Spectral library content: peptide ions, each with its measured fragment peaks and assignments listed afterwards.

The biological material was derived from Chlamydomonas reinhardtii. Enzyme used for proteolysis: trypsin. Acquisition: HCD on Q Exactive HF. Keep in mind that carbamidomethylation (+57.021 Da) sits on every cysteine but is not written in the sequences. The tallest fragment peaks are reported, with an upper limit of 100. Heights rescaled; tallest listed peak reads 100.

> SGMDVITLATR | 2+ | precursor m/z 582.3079
101.071 (7.7)
104.053 (67.9) = imm. M
110.071 (8.3)
113.071 (3.8)
117.066 (4.2) = a2
120.081 (10.7)
127.087 (3.5)
128.107 (4.4)
129.102 (5.5)
136.076 (8.1)
145.061 (13.3) = b2
147.102 (16.8)
147.112 (4.3)
157.061 (3.6)
157.134 (21.9)
158.101 (12.5)
163.071 (33.1)
173.114 (4.8)
173.129 (100.0)
175.119 (18.3) = y1
183.113 (5.8)
183.149 (4.0)
185.129 (23.0)
185.165 (9.4)
187.107 (9.1)
197.128 (3.8)
199.181 (15.2)
201.124 (24.9)
202.082 (17.3)
203.122 (36.9)
211.144 (4.4)
213.159 (8.1)
214.082 (6.3)
215.103 (4.2)
215.138 (3.7)
228.134 (11.2)
231.080 (4.7)
231.116 (5.7)
233.129 (19.0)
242.077 (3.8)
244.165 (6.5)
247.075 (14.6)
259.104 (15.6)
259.141 (3.6) = y2-NH3
260.087 (14.4)
261.123 (17.6)
276.101 (9.2) = b3
276.166 (6.8) = y2
277.114 (9.0)
278.150 (5.5)
280.165 (4.8)
284.197 (4.7)
292.128 (3.5)
297.157 (5.1)
298.212 (6.8)
304.095 (6.7) = internal GMD
307.143 (11.4)
315.166 (10.3)
316.162 (4.7)
330.145 (6.0)
330.179 (4.4) = y3-NH3
341.146 (4.4)
347.204 (8.9) = y3
359.155 (4.5)
361.188 (5.0)
373.117 (7.0) = b4-H2O
389.182 (71.5)
391.128 (29.3) = b4
406.213 (4.9)
417.210 (4.8)
441.175 (4.5)
445.177 (5.9)
454.224 (3.7)
460.200 (4.4)
460.286 (6.9) = y4
462.199 (7.1) = a5
488.252 (19.0)
490.196 (7.9) = b5
548.415 (8.3)
557.275 (6.9)
561.336 (45.9) = y5
566.428 (24.8)
571.290 (4.6)
575.282 (8.5)
627.346 (12.1)
670.352 (9.1)
674.420 (72.5) = y6
675.314 (3.9)
696.317 (3.5)
705.405 (4.1)
729.386 (3.8)
773.487 (21.9) = y7
794.388 (3.9)
795.384 (4.0)
888.511 (37.5) = y8
932.485 (7.8)
933.488 (19.1)
936.519 (10.8)
937.504 (4.5)
1032.548 (4.2)
How sure: confident, 99%

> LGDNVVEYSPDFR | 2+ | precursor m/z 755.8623
101.071 (10.5)
110.072 (13.9)
115.087 (18.5)
120.081 (12.4) = imm. F
129.055 (5.7)
131.070 (16.0)
133.043 (5.6)
136.076 (18.4) = imm. Y
147.102 (31.2)
147.507 (5.5)
149.081 (9.4)
158.092 (8.0) = y1-NH3
171.114 (7.4) = b2
175.119 (27.7) = y1
178.054 (9.1)
183.112 (16.3)
183.149 (10.7)
187.144 (8.1)
201.123 (73.4)
211.144 (7.1)
213.159 (7.2)
215.139 (6.3)
218.060 (6.8)
225.159 (5.8)
229.118 (12.5)
230.077 (6.6)
230.096 (42.0)
242.077 (14.1)
258.091 (53.2)
260.087 (24.8)
269.123 (7.0)
287.097 (8.5)
305.161 (6.4) = y2-NH3
315.112 (22.4)
322.188 (51.8) = y2
327.164 (6.3)
327.200 (7.7)
353.179 (7.3)
355.161 (12.6)
355.204 (9.3)
365.125 (7.4)
375.165 (9.1)
383.154 (7.8) = b4-NH3
385.171 (12.5)
400.177 (8.4) = b4
403.181 (18.9)
434.185 (15.2)
446.202 (6.1)
454.230 (15.4)
480.257 (12.2)
482.226 (7.1) = b5-NH3
484.241 (13.7)
499.251 (11.7) = b5
502.246 (14.4)
517.250 (7.8) = y4-NH3
529.240 (11.5)
534.266 (7.8) = y4
540.521 (5.8)
546.271 (7.0)
591.287 (8.2)
594.766 (12.6)
608.316 (43.3)
617.316 (8.4)
621.297 (14.3) = y5
634.278 (6.0)
635.114 (7.2)
643.284 (100.0)
658.284 (9.0)
678.252 (9.9)
688.346 (8.6)
689.358 (7.8)
699.350 (8.7)
718.366 (9.0)
723.341 (18.5)
765.377 (6.5)
772.429 (7.3)
784.367 (11.9) = y6
787.893 (6.3)
802.390 (11.8)
803.392 (12.1)
824.393 (39.2)
843.461 (10.0)
873.434 (11.1)
913.407 (28.7) = y7
914.398 (10.4)
949.447 (11.2)
950.458 (18.4)
971.457 (13.7)
1012.470 (45.7) = y8
1028.480 (95.7)
1043.533 (14.5)
1051.525 (13.1)
1102.519 (11.2)
1114.583 (8.7)
1137.535 (17.2)
1138.535 (21.8)
1188.509 (57.4)
1256.645 (9.0)
1285.557 (27.5)
1300.608 (10.0)
How sure: confident, 99%

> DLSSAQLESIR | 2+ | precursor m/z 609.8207
101.071 (2.7) = imm. Q
104.053 (1.5)
110.059 (1.6)
120.081 (2.4)
129.066 (1.1)
129.103 (1.4)
131.082 (1.6) = internal SA-CO
136.076 (1.7)
138.091 (1.1)
141.102 (2.7)
147.077 (2.0) = internal SS-CO
149.045 (2.9)
156.102 (1.6)
157.061 (2.9) = internal SS-H2O
158.093 (1.3) = y1-NH3
159.076 (1.6) = internal SA
167.055 (9.0)
173.128 (3.0)
175.071 (3.1) = internal SS
175.119 (8.7) = y1
183.077 (1.1)
183.113 (4.3)
184.096 (1.4)
185.092 (1.0)
187.144 (4.3)
199.108 (1.3)
199.181 (1.1)
200.103 (3.6) = internal AQ
201.123 (68.9) = a2
203.066 (1.4)
215.139 (1.1)
221.084 (6.9)
225.043 (2.4)
228.098 (4.3)
229.118 (20.1) = b2
229.153 (6.1)
239.095 (30.5)
240.095 (3.8)
261.156 (1.2)
262.150 (1.1)
263.135 (1.5)
268.978 (2.8)
270.145 (1.5)
272.087 (1.1)
280.128 (1.0)
281.052 (1.7)
285.009 (18.7)
287.135 (1.1) = internal SAQ
288.203 (2.0) = y2
298.139 (5.2) = b3-H2O
299.027 (1.1)
299.062 (25.9)
303.020 (1.8)
312.155 (1.0)
316.150 (3.4) = b3
344.976 (2.7)
355.070 (100.0)
358.208 (1.0) = y3-NH3
359.028 (1.2)
364.207 (1.8) = y6-H2O²⁺
367.161 (2.0)
371.101 (1.2)
373.080 (7.4)
374.167 (1.5) = internal SSAQ
375.235 (9.3) = y3
385.170 (2.1) = b4-H2O
400.983 (1.3)
415.036 (7.7)
418.995 (10.0)
427.255 (1.2)
456.205 (1.4) = b5-H2O
475.252 (1.0)
489.053 (1.7)
504.277 (9.0) = y4
617.362 (13.8) = y5
727.411 (1.8) = y6-H2O
728.400 (3.3) = y6-NH3
731.452 (1.0)
745.422 (13.3) = y6
785.428 (1.5)
816.456 (12.1) = y7
885.472 (1.1) = y8-H2O
903.488 (14.7) = y8
914.482 (1.0)
954.495 (1.7)
972.495 (2.0)
973.500 (2.1) = y9-NH3
990.521 (27.3) = y9
How sure: confident, 99%

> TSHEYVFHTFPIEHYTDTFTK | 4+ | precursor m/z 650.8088
102.055 (4.3) = imm. E
110.072 (100.0) = imm. H
116.071 (7.1) = y2-NH3²⁺
120.081 (36.1) = imm. F
129.102 (39.2) = y1-H2O
130.065 (3.2)
130.086 (15.0) = y1-NH3
131.070 (3.0)
133.086 (23.0)
136.076 (25.3) = imm. Y
143.082 (3.6)
147.102 (3.7)
147.113 (21.3) = y1
157.097 (20.1)
159.092 (19.4)
161.092 (12.0) = a2
173.129 (4.7)
177.113 (8.7)
183.149 (11.0) = internal PI-CO
186.124 (2.7)
187.087 (3.3)
189.087 (4.8) = b2
191.081 (5.1)
201.123 (12.8)
204.134 (17.7)
211.144 (13.2) = internal PI
221.103 (3.2) = internal HT-H2O
221.129 (7.5) = internal TF-CO
225.097 (4.1) = internal SH
229.118 (17.6)
230.150 (5.1) = y2-H2O
239.115 (4.8) = internal HT
248.160 (13.0) = y2
249.098 (3.2) = internal HE-H2O
249.124 (3.5) = internal TF
256.165 (15.2)
265.118 (3.2) = internal YT
267.108 (9.0) = internal HE
285.133 (3.8) = internal FH
308.135 (5.1) = b3-H2O
316.151 (3.1)
317.218 (13.5)
326.145 (4.6) = b3
340.187 (7.7) = internal PIE
395.229 (3.3) = y3
416.286 (8.6)
448.705 (3.4)
455.188 (5.3) = b4
457.713 (3.5)
464.764 (3.1)
475.241 (2.7)
477.246 (2.9) = internal PIEH
496.278 (9.3) = y4
501.224 (4.7) = b8²⁺
506.738 (5.6) = y8²⁺
522.236 (3.9)
529.240 (4.3) = internal HEYV
533.255 (9.3)
542.746 (5.7) = b9-H2O²⁺
551.751 (5.4) = b9²⁺
602.387 (3.3)
603.795 (4.9)
604.287 (2.7)
611.298 (4.6) = y5
616.279 (4.4) = b10-H2O²⁺
618.250 (5.7) = b5
625.281 (4.0) = b10²⁺
625.792 (3.2)
646.342 (11.5)
647.332 (2.8)
676.326 (13.0) = y11²⁺
696.318 (3.9)
712.354 (14.3) = y6
713.348 (5.3)
716.433 (11.0)
717.321 (6.9) = b6
718.393 (5.0)
730.340 (2.8) = b12²⁺
737.393 (4.3)
745.411 (7.1)
812.360 (3.4)
829.518 (6.8)
830.500 (3.4)
852.419 (7.8)
864.390 (5.3) = b7
875.413 (11.4) = y7
881.422 (3.9)
916.548 (23.0)
928.523 (4.0)
931.499 (5.1)
932.478 (2.8)
951.452 (4.4)
1012.466 (3.2) = y8
1020.512 (10.0)
1027.576 (2.7)
1045.589 (15.3)
1141.513 (3.6) = y9
1144.653 (5.2)
1351.670 (3.6) = y11
1352.637 (3.1)
How sure: confident, 99%